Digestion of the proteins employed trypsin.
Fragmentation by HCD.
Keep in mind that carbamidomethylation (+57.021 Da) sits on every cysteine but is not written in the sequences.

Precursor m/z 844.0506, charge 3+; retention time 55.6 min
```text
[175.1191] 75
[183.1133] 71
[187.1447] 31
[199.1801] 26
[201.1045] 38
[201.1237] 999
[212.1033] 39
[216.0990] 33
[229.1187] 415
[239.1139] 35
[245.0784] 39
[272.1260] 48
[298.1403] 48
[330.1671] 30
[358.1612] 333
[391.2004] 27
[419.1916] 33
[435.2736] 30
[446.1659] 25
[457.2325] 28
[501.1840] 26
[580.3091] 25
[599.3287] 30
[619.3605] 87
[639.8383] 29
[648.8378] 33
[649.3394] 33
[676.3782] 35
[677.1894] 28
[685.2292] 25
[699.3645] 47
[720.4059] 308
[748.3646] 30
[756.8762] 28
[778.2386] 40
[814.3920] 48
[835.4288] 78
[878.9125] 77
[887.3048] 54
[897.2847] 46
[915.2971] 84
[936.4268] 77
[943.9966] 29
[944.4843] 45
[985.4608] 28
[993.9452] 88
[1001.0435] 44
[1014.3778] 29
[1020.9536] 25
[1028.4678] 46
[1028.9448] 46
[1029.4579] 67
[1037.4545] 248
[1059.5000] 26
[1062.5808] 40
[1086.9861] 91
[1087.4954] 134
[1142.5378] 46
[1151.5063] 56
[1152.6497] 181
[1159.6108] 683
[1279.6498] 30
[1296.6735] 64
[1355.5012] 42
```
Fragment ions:
a2	201.1237
y10	1159.6108
b2	229.1187
b3	358.1612
y6	720.4059
y18^2	1037.4545
y19^2 M+1	1087.4954
y19^2	1086.9861
y17^2	993.9452
y5	619.3605
y7	835.4288
y15^2	878.9125
y16^2	936.4268
y1	175.1191
y11	1296.6735
y20^2	1151.5063
y14^2	814.3920
y12^2	699.3645
y18-NH3^2	1028.9448
int. DE	245.0784
int. PN	212.1033
int. TH	239.1139
y11^2 M+1	649.3394
y11^2	648.8378
y11-NH3	1279.6498
a3	330.1671
y3	435.2736
y13-NH3^2	748.3646
y11-H2O^2	639.8383
y13^2	756.8762
b4	457.2325
y10^2	580.3091
Potential peptides:
#1 DIEVSDDEDDTHPNIDTPSLFR (high)
Modified residues: none
Elemental formula: C106H160N28O44
Mass error: +6.2 ppm
Cleavages seen: 16 of 21
Measured neutral mass: 2529.130 Da